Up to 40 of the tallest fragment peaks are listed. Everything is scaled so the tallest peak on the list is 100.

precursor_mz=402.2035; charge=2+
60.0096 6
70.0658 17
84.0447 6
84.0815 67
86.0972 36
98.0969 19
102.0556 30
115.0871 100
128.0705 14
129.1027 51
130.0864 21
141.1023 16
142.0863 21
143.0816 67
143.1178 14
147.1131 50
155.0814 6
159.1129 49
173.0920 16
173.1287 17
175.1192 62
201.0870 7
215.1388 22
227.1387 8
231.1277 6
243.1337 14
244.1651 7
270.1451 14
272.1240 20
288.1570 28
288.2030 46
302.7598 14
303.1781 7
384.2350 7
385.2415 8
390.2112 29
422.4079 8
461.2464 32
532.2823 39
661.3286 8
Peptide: AAEAASQR [99%]
Calculated monoisotopic mass: 802.3933 Da
Intensity explained: 40%
Backbone bonds with an ion: 6 of 7
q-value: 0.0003
Source protein: Synaptotagmin 1 (Syt1, P21521)
Protein positions: 57-64
Order not shown by the fragments: none
Annotated peaks:
60.0096 6 n/a
70.0658 17 n/a
84.0447 6 E-H2O immonium
84.0815 67 n/a
86.0972 36 n/a
98.0969 19 n/a
102.0556 30 E immonium
115.0871 100 a2
128.0705 14 n/a
129.1027 51 n/a
130.0864 21 n/a
141.1023 16 n/a
142.0863 21 n/a
143.0816 67 b2
143.1178 14 n/a
147.1131 50 n/a
155.0814 6 n/a
159.1129 49 n/a
173.0920 16 n/a
173.1287 17 n/a
175.1192 62 y1
201.0870 7 n/a
215.1388 22 n/a
227.1387 8 n/a
231.1277 6 y4^2
243.1337 14 n/a
244.1651 7 n/a
270.1451 14 n/a
272.1240 20 b3
288.1570 28 n/a
288.2030 46 n/a
302.7598 14 n/a
303.1781 7 y2
384.2350 7 n/a
385.2415 8 n/a
390.2112 29 y3
422.4079 8 n/a
461.2464 32 y4
532.2823 39 y5
661.3286 8 y6

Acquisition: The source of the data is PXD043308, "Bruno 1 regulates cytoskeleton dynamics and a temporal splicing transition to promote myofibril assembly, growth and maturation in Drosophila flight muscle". The specimen is from Drosophila melanogaster. Conditions of this sample: material: flight muscle. Proteolytic enzyme: trypsin. Fragment spectra were generated by HCD and measured on Q Exactive HF.